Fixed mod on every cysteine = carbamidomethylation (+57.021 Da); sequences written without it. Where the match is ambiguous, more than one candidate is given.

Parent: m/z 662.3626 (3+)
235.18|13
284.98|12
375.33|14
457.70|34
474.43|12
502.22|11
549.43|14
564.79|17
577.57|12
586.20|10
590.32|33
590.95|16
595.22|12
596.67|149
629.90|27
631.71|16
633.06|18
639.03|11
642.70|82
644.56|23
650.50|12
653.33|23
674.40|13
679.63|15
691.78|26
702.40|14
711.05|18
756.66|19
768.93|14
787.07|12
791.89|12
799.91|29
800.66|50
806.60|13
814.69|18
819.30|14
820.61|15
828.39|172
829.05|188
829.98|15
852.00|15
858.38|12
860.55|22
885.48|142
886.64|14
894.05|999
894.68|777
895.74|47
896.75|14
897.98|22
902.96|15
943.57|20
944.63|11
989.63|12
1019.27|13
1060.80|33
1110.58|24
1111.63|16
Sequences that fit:
1. VVMGSEVGVVDVPSKDVLR (0.99)
Share of listed intensity explained: 43% | Bond coverage: 4 of 18 | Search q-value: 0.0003 | Observed mass: 1984.066 Da | Order taken from the database: G4-E6, G8-R19
Fragment matches:
y17(3+) 596.67
y12(2+) 642.70
y13(2+) 691.78
y16(2+) 828.39
y17(2+) 894.05
y10-NH3 1110.58
y10-NH3 isotope 1111.63

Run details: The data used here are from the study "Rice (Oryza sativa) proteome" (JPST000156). The material is from Oryza sativa. Sample conditions: material: undifferentiated cultured cells; extract: tryptic digest. Digestion: trypsin. Mass spectrometer: LTQ Orbitrap. Fragment tolerance: 0.5 m/z.